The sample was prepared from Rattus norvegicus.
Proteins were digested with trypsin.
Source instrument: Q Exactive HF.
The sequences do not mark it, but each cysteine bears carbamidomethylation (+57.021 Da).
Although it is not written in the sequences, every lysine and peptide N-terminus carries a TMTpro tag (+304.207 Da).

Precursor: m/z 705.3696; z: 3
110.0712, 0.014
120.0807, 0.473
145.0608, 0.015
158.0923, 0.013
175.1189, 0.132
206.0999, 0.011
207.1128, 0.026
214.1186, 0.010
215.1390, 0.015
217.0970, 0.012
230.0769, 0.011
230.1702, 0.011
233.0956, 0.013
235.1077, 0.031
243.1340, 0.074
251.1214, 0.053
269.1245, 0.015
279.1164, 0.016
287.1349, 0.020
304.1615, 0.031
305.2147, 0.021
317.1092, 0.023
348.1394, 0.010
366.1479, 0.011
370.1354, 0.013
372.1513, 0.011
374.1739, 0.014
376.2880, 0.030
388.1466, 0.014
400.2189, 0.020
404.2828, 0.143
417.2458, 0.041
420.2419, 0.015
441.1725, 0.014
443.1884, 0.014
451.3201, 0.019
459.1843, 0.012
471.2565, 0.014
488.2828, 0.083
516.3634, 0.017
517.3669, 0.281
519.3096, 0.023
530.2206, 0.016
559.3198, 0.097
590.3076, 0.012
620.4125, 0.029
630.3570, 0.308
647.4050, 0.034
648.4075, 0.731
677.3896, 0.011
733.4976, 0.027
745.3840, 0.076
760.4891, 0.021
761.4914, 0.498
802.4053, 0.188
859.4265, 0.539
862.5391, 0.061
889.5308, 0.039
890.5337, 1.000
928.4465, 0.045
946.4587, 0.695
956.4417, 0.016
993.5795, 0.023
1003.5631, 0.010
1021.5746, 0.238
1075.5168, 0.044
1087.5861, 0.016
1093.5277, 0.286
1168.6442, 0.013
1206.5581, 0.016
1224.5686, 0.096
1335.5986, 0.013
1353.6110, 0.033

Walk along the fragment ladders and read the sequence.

The precursor ion (m/z 705.3696, charge 3+) has a neutral mass of 2113.087 Da.

Beginning at water plus a proton (19.018), read the y ions from the C-terminus:
y1 175.1189: +156.1011 = R
y2 304.1615: +129.0426 = E
y3 417.2458: +113.0843 = L/I
y4 488.2828: +71.0370 = A
y5 559.3198: +71.0370 = A
y6 630.3570: +71.0372 = A
y7 745.3840: +115.0270 = D
y8 802.4053: +57.0213 = G
y9 859.4265: +57.0212 = G
y10 946.4587: +87.0322 = S
y11 1093.5277: +147.0690 = F
y12 1224.5686: +131.0409 = M
y13 1353.6110: +129.0424 = E
Delta mass, final y ion to intact peptide (MH+): 760.48 = a gap that this step does not resolve

Reading from the N-terminal end, the b series starts at a proton (1.007):
b1 404.2828: +403.2755 = V with the terminal +304.21
b2 517.3669: +113.0841 = L/I
b3 648.4075: +131.0406 = M
b4 761.4914: +113.0839 = L/I
b5 890.5337: +129.0423 = E
b6 1021.5746: +131.0409 = M
b7 1168.6442: +147.0696 = F

Sequence matched: VLMLEMFSGGDAAALER (theoretical mass 2113.087 Da). The steps do not tell L from I, so the letters chosen there are not shown by the ladders.

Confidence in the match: 0.99
Assigned peaks:
120.0807 F immonium
145.0608 SG internal
158.0923 y1-NH3
175.1189 y1
207.1128 FS-CO internal
214.1186 AAA internal
215.1390 LE-CO internal
217.0970 FS-H2O internal
230.0769 GGD internal
235.1077 FS internal
243.1340 LE internal
251.1214 MF-CO internal
279.1164 MF internal
287.1349 y2-NH3
304.1615 y2
305.2147 intact tag
317.1092 SGGD internal
348.1394 MFS-H2O internal
366.1479 MFS internal
374.1739 MLE internal
376.2880 a1
400.2189 y3-NH3
404.2828 b1
417.2458 y3
471.2565 y4-NH3
488.2828 y4
517.3669 b2
559.3198 y5
620.4125 a3
630.3570 y6
648.4075 b3
733.4976 a4
745.3840 y7
761.4914 b4
802.4053 y8
859.4265 y9
862.5391 a5
890.5337 b5
928.4465 y10-H2O
946.4587 y10
993.5795 a6
1003.5631 b6-H2O
1021.5746 b6
1075.5168 y11-H2O
1093.5277 y11
1168.6442 b7
1206.5581 y12-H2O
1224.5686 y12
1335.5986 y13-H2O
1353.6110 y13